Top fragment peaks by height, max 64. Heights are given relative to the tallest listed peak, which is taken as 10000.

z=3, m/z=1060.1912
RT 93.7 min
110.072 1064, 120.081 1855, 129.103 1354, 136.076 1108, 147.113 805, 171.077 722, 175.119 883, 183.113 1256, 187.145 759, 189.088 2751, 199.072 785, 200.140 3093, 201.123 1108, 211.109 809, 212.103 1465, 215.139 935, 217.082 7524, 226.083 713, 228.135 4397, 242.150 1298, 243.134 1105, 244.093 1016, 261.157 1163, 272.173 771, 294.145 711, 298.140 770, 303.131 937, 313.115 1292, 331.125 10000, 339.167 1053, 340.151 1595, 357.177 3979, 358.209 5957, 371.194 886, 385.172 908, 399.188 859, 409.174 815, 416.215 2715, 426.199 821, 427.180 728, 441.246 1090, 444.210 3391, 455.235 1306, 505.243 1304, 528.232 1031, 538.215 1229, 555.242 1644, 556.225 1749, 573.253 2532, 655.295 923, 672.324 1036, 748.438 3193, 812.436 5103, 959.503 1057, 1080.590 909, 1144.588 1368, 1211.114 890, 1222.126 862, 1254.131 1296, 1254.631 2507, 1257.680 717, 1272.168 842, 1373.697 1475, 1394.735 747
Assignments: 147.113: y1; 261.157: y2; 358.209: y3; 505.243: y4; 812.436: y7; 959.503: y8; 1144.588: y10; 1257.680: y11; 1394.735: y12; 1254.131: y22²⁺; 217.082: b2; 331.125: b3; 444.210: b4; 573.253: b5; 672.324: b6; 129.103: y1-H2O; 441.246: y4-CH4SO; 748.438: y7-CH4SO; 1080.590: y10-CH4SO; 1222.126: y22-CH4SO²⁺; 199.072: b2-H2O; 313.115: b3-H2O; 426.199: b4-H2O; 427.180: b4-NH3; 555.242: b5-H2O; 556.225: b5-NH3; 655.295: b6-NH3; 189.088: a2; 303.131: a3; 416.215: a4; 200.140: internal NL-CO; 212.103: internal PN; 215.139: internal LE-CO; 226.083: internal EN-H2O; 228.135: internal NL; 242.150: internal LQ; 243.134: internal LE; 244.093: internal EN; 339.167: internal ENL-H2O; 357.177: internal ENL; 409.174: internal SSSF; 455.235: internal PPLM[+15.9949]; 110.072: immonium H; 120.081: immonium F; 136.076: immonium Y; 1254.631: y22²⁺+i
Possible peptides:
* SENLEVSSSFNYSVLQHLGQFPPLM[+15.9949]PNK (confidence 99%)
Calculated monoisotopic mass: 3177.5441 Da | Mass error: +2.4 ppm | Intensity explained: 84% | Bonds covered: 14 of 27 | Protein: Probable helicase with zinc finger domain (HELZ, P42694) | Location: 1846-1873 | Precursor neutral mass: 3177.552 Da | Residues the ladder does not order: S1-E2, S7-Q16, G19-Q20, P22-L24

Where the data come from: Organism: Homo sapiens. The sample was digested using trypsin. Mass spectrometer: Q Exactive. Fragmentation method: HCD.